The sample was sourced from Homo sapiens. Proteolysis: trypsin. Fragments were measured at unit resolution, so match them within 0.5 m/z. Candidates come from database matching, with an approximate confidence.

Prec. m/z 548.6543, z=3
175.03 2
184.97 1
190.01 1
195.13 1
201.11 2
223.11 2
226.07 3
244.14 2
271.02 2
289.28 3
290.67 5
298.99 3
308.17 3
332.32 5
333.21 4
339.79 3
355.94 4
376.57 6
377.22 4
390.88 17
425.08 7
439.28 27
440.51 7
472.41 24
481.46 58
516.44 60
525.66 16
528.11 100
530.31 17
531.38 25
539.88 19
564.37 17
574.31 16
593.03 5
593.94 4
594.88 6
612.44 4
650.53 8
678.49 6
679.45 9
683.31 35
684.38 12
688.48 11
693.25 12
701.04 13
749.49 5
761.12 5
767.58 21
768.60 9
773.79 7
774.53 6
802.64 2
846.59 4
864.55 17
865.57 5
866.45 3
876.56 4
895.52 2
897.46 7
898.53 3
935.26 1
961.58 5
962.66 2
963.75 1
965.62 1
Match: [+26.0157]-RGDKEAPPPVLLTPK, probable, 85%; or something else, unlikely, 15%
Modified residues: an acetaldehyde adduct on the N-terminus; Calculated monoisotopic mass: 1642.9406 Da; Bonds covered: 6 of 14; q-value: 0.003; From protein: Protein PRRC2A (PRRC2A, P48634); Position in protein: 1335-1349; Residues whose order the peaks leave open: R1-E5, P9-L12, P14-K15
Peak labels: 244.14 (y2); 767.58 (y7); 864.55 (y8); 961.58 (y9); 481.46 (y9++); 516.44 (y10++); 612.44 (b5); 683.31 (b6); 390.88 (b7++); 439.28 (b8++); 650.53 (b12++); 701.04 (b13++); 472.41 (y9-H2O++); 684.38 (b6 M+1); 768.60 (y7 M+1); 865.57 (y8 M+1); 962.66 (y9 M+1)